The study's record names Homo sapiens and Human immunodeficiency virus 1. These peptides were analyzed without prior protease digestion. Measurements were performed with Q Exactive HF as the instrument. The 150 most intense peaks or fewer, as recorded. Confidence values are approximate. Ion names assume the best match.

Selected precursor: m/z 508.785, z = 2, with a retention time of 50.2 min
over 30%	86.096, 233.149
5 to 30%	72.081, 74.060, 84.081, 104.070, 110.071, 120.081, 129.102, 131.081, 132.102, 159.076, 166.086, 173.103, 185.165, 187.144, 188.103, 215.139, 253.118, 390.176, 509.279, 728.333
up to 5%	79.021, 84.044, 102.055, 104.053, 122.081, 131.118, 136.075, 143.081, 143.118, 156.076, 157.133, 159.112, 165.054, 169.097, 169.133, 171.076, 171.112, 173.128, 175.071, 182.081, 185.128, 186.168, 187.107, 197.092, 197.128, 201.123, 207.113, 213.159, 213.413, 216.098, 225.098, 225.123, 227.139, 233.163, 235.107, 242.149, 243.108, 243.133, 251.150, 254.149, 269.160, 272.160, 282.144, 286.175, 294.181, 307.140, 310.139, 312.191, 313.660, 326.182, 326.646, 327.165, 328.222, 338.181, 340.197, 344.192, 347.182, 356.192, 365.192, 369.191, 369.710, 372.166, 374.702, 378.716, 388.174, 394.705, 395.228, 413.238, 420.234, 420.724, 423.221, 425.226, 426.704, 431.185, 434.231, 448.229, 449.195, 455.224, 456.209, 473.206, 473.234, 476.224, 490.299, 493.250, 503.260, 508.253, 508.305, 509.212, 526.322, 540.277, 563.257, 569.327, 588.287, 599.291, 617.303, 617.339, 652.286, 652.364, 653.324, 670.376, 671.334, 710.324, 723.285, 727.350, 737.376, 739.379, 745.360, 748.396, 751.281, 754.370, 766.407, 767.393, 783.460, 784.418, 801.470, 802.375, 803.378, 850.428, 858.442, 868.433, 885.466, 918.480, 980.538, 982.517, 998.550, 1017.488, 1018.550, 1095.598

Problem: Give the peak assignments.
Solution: 74.060: imm T, 84.044: imm E-H2O, 84.081: imm K-NH3, 86.096: imm L/I, 102.055: imm E, 132.102: y1, 188.103: a2, 215.139: y2-H2O, 216.098: b2, 233.149: y2, 294.181: int. PTL-H2O, 312.191: int. PTL, 326.182: b3-H2O, 327.165: b3-NH3, 328.222: y3-H2O, 344.192: b3, 413.238: int. PTLT, 434.231: b8-H2O++, 455.224: b4-H2O, 456.209: b4-NH3, 473.234: b4, 526.322: y5-H2O, 653.324: b6-H2O, 671.334: b6, 766.407: b7-H2O, 767.393: b7-NH3, 783.460: y7-H2O, 784.418: b7, 801.470: y7, 868.433: b8-NH3, 885.466: b8

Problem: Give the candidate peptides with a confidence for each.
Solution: NTKEPTLTL
ID confidence: 0.98

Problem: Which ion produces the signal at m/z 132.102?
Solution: Ion y1 is the peak at m/z 132.102: the last residue (L), charge 1+.

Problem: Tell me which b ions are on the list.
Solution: b2, b3, b4, b6, b7 and b8.

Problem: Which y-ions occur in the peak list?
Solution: y1, y2 and y7.

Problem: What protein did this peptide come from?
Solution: Spermatid perinuclear RNA-binding protein (STRBP, Q96SI9, Homo sapiens), residues 152 to 160.